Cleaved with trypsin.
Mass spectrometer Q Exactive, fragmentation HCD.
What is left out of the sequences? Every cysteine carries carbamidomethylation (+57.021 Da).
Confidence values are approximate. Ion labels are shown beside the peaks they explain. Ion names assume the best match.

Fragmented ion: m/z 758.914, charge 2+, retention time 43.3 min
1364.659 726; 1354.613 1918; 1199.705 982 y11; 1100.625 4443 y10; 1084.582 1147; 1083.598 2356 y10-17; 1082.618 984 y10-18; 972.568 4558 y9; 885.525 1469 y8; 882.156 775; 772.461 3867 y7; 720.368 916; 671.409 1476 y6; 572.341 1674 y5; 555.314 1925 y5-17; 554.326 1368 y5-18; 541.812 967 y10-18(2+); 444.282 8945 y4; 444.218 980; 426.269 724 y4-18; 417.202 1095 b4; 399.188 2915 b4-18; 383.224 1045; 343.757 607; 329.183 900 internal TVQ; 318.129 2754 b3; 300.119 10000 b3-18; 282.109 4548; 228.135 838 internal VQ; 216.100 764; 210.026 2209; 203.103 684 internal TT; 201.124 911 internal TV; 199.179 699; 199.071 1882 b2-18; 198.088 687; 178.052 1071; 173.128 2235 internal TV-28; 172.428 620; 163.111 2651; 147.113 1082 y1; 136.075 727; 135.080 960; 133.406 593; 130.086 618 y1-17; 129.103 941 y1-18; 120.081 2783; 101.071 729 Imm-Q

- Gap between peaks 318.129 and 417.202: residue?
  Peak-to-peak difference 99.073; matches valine (V), residue mass 99.068.

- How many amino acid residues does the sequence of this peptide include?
  It contains 14 residues.

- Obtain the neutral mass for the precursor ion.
  1515.813 Da, obtained as 2 × (m/z − 1.00728).

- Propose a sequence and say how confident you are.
  DTTVQSLTVQPTVK
Assignment confidence: 0.99

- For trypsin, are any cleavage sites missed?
  None present.